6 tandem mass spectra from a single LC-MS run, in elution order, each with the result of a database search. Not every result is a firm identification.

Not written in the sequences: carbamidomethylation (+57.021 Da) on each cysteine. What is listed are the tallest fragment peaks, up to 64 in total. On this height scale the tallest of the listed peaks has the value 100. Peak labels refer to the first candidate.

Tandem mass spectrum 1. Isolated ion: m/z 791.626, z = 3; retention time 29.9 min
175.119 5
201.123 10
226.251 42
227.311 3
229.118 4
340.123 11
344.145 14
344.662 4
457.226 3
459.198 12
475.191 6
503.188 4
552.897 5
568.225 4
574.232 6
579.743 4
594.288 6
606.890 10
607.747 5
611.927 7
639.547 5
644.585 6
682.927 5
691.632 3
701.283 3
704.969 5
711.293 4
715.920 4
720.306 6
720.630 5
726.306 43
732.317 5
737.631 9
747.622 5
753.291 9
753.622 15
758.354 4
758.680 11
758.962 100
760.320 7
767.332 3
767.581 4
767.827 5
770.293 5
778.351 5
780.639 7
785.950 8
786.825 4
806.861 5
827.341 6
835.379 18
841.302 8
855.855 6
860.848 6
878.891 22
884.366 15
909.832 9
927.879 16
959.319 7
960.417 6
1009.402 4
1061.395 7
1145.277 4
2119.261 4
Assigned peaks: 175.119 [y1], 344.662 [y5^2+], 459.198 [y8^2+], 229.118 [b2], 344.145 [b3], 457.226 [b4], 594.288 [b5], 1061.395 [b10], 607.747 [y13-H3PO4^2+], 841.302 [y18-H3PO4^2+], 909.832 [y19-H3PO4^2+], 201.123 [a2], 758.962 [parent-H3PO4^3+], 770.293 [parent-CH4SO^3+], 785.950 [parent-NH3^3+]
Match: DIDIHGGS(+79.97)GEGGGGS(+79.97)GGDHQM(+15.99)TR
Confidence: probable, 90%
Cleavages seen: 8 of 22

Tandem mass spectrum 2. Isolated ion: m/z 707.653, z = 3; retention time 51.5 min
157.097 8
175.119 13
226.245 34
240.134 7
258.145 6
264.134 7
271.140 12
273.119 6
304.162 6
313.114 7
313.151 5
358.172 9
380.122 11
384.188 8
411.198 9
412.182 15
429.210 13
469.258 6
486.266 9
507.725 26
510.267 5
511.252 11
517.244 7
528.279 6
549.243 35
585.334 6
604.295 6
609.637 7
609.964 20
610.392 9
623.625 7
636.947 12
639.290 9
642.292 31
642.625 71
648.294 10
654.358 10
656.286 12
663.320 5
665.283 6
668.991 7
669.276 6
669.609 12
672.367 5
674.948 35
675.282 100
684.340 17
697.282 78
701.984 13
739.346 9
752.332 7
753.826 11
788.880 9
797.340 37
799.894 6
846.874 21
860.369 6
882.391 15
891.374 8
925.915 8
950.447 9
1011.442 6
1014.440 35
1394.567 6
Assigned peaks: 175.119 [y1], 860.369 [y7], 1014.440 [y9], 507.725 [y9^2+], 697.282 [y12^2+], 753.826 [y13^2+], 797.340 [y14^2+], 846.874 [y15^2+], 882.391 [y16^2+], 925.915 [y17^2+], 1011.442 [y19^2+], 157.097 [b2], 271.140 [b3], 358.172 [b4], 429.210 [b5], 528.279 [b6], 739.346 [y6-CH4SO], 950.447 [y9-CH4SO], 549.243 [y10-H3PO4^2+], 648.294 [y12-H3PO4^2+], 665.283 [y12-CH4SO^2+], 411.198 [b5-H2O], 412.182 [b5-NH3], 510.267 [b6-H2O], 511.252 [b6-NH3], 701.984 [parent-NH3^3+], 240.134 [SAV-H2O internal], 258.145 [SAV internal], 273.119 [NSA internal], 380.122 [PTT(+79.97) internal]
Match: VGNSAVSLPTT(+79.97)PGGNEM(+15.99)THR
Confidence: probable, 90%
Could also be: VGNSAVSLPT(+79.97)TPGGNEM(+15.99)THR - unlikely, 5%
Positional isomers that this scan does not fully resolve.
Cleavages seen: 11 of 19

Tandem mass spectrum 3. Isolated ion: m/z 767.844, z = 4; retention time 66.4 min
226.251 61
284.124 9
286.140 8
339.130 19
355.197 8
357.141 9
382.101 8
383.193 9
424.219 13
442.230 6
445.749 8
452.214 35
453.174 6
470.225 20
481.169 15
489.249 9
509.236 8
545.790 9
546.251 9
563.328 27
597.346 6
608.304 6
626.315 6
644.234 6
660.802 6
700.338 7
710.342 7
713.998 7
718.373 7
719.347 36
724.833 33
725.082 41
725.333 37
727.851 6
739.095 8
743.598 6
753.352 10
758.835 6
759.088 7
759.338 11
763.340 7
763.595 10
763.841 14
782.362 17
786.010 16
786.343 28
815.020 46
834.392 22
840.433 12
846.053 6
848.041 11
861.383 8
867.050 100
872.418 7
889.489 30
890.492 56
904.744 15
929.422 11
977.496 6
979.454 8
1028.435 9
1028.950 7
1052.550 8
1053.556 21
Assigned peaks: 597.346 [y5], 840.433 [y8], 977.496 [y9], 489.249 [y9^2+], 545.790 [y10^2+], 1028.435 [y19^2+], 786.010 [y23^3+], 815.020 [y24^3+], 848.041 [y25^3+], 867.050 [y26^3+], 904.744 [y27^3+], 724.833 [y29^4+], 357.141 [b4], 470.225 [b5], 626.315 [b7], 979.454 [y19-H3PO4^2+], 339.130 [b4-H2O], 452.214 [b5-H2O], 509.236 [b6-H2O], 608.304 [b7-H2O], 442.230 [a5], 763.340 [parent-H2O^4+], 763.595 [parent-NH3^4+], 286.140 [ADV internal], 355.197 [GPSL internal], 725.082 [y29^4+ M+1], 725.333 [y29^4+ M+2], 763.841 [parent-NH3^4+ M+1], 786.343 [y23^3+ M+1]
Match: DGPSLGVSGGSVGM(+15.99)GAS(+79.97)HEAEIHGADVSVHR
Confidence: likely, 80%
Could also be: DGPSLGVSGGS(+79.97)VGM(+15.99)GASHEAEIHGADVSVHR - unlikely, 5%
Positional isomers that this scan does not fully resolve.

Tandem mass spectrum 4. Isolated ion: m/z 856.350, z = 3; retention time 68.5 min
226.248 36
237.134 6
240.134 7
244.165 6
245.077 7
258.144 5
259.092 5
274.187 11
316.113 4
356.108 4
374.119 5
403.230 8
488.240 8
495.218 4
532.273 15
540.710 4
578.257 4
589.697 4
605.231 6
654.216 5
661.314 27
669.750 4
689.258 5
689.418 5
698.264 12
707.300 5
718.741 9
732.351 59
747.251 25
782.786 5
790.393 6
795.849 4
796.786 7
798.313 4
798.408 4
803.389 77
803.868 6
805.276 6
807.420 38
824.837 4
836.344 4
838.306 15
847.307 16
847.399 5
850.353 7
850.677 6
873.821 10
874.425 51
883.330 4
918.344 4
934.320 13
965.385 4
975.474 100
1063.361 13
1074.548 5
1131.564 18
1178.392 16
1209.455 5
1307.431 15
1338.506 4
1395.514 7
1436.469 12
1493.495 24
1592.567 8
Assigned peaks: 274.187 [y2], 403.230 [y3], 532.273 [y4], 661.314 [y5], 732.351 [y6], 803.389 [y7], 874.425 [y8], 975.474 [y9], 488.240 [y9^2+], 1074.548 [y10], 1131.564 [y11], 237.134 [b2], 495.218 [b4], 805.276 [b6], 934.320 [b7], 1063.361 [b8], 1178.392 [b9], 589.697 [b9^2+], 1307.431 [b10], 654.216 [b10^2+], 1436.469 [b11], 718.741 [b11^2+], 1493.495 [b12], 747.251 [b12^2+], 1592.567 [b13], 796.786 [b13^2+], 847.307 [b14^2+], 918.344 [b16^2+], 578.257 [b5-H3PO4], 707.300 [b6-H3PO4], 836.344 [b7-H3PO4], 965.385 [b8-H3PO4], 540.710 [b9-H3PO4^2+], 1209.455 [b10-H3PO4], 605.231 [b10-H3PO4^2+], 1338.506 [b11-H3PO4], 669.750 [b11-H3PO4^2+], 1395.514 [b12-H3PO4], 698.264 [b12-H3PO4^2+], 798.313 [b14-H3PO4^2+], 838.306 [b14-H2O^2+], 873.821 [b15-H2O^2+], 850.677 [parent-NH3^3+], 240.134 [GVT-H2O internal], 245.077 [ED internal], 258.144 [GVT internal], 259.092 [EE internal], 316.113 [EEG internal], 356.108 [EED-H2O internal], 374.119 [EED internal]
Match: VHEET(+79.97)EEEDEEGVTAAAEEEVR
Confidence: confident, 99%
Cleavages seen: 17 of 21

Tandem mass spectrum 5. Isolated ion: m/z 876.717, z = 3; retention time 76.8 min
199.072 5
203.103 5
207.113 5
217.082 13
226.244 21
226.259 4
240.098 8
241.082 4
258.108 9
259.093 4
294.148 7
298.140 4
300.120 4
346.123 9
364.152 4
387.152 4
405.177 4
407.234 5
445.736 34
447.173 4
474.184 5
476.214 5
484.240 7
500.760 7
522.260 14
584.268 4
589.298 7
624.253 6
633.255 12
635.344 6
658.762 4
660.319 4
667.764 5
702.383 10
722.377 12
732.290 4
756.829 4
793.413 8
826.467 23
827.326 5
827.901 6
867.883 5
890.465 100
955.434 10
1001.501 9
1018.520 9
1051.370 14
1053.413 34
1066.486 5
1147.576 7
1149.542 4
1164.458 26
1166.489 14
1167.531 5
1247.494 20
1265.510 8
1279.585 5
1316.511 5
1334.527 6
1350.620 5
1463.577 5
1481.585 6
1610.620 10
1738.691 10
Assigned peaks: 294.148 [y2], 407.234 [y3], 522.260 [y4], 635.344 [y5], 722.377 [y6], 793.413 [y7], 890.465 [y8], 445.736 [y8^2+], 1018.520 [y9], 1147.576 [y10], 1051.370 [b9], 1164.458 [b10], 1265.510 [b11], 633.255 [b11^2+], 1481.585 [b13], 1610.620 [b14], 1738.691 [b15], 826.467 [y8-CH4SO], 1001.501 [y9-NH3], 500.760 [y9-H2O^2+], 298.140 [b3-H2O], 1066.486 [b10-H3PO4], 1167.531 [b11-H3PO4], 1247.494 [b11-H2O], 584.268 [b11-H3PO4^2+], 624.253 [b11-H2O^2+], 1334.527 [b12-H2O], 667.764 [b12-H2O^2+], 1463.577 [b13-H2O], 732.290 [b13-H2O^2+], 756.829 [b14-H3PO4^2+], 199.072 [SE-H2O internal], 203.103 [TT internal], 217.082 [SE internal], 240.098 [EQ-H2O internal], 241.082 [EE-H2O internal], 258.108 [EQ internal], 259.093 [EE internal], 346.123 [SEE internal], 387.152 [EEQ internal], 447.173 [TSEE internal], 474.184 [SEEQ internal], 484.240 [PASLD internal]
Match: (+42.01)-ATTQSHTS(+79.97)DLTSEEQPASLDIM(+15.99)K
Confidence: unlikely, 30%
Could also be: (+42.01)-ATTQS(+79.97)HTSDLTSEEQPASLDIM(+15.99)K - unlikely, 25%; (+42.01)-ATTQSHT(+79.97)SDLTSEEQPASLDIM(+15.99)K - unlikely, 25%; (+42.01)-ATT(+79.97)QSHTSDLTSEEQPASLDIM(+15.99)K - unlikely, 15%
Positional isomers that this scan does not fully resolve.

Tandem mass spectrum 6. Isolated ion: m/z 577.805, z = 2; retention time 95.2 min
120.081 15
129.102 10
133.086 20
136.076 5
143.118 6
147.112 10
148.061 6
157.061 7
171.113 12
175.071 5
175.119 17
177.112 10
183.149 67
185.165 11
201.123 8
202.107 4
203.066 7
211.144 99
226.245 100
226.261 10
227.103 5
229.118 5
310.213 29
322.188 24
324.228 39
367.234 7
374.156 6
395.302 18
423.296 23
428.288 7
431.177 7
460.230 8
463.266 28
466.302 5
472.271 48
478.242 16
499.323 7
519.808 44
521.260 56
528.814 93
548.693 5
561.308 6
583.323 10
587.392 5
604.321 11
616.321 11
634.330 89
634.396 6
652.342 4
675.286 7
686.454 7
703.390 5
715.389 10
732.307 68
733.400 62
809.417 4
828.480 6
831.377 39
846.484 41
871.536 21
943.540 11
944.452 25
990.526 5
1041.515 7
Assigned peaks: 175.119 [y1], 322.188 [y2], 675.286 [y5], 732.307 [y6], 831.377 [y7], 944.452 [y8], 1041.515 [y9], 521.260 [y9^2+], 211.144 [b2], 324.228 [b3], 423.296 [b4], 478.242 [y4-H3PO4], 634.330 [y6-H3PO4], 733.400 [y7-H3PO4], 846.484 [y8-H3PO4], 943.540 [y9-H3PO4], 472.271 [y9-H3PO4^2+], 183.149 [a2], 395.302 [a4], 528.814 [parent-H3PO4^2+], 310.213 [PLV internal], 367.234 [PLVG internal], 466.302 [PLVGV internal], 120.081 [imm. F]
Match: LPLVGVSS(+79.97)FR
Confidence: possible, 60%
Could also be: LPLVGVS(+79.97)SFR - possible, 40%
Positional isomers that this scan does not fully resolve.

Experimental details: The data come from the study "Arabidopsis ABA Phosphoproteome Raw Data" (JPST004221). Source organism: Arabidopsis thaliana. Conditions of this sample: strain: Col-0; genotype: wild type; material: root; treatment: abscisic acid (ABA); dose: 50 µM; time: 0 min; extract: phosphopeptide enrichment (HAMMOC). Peptides were produced with trypsin as the protease. Instrument = Q Exactive; fragmentation = HCD.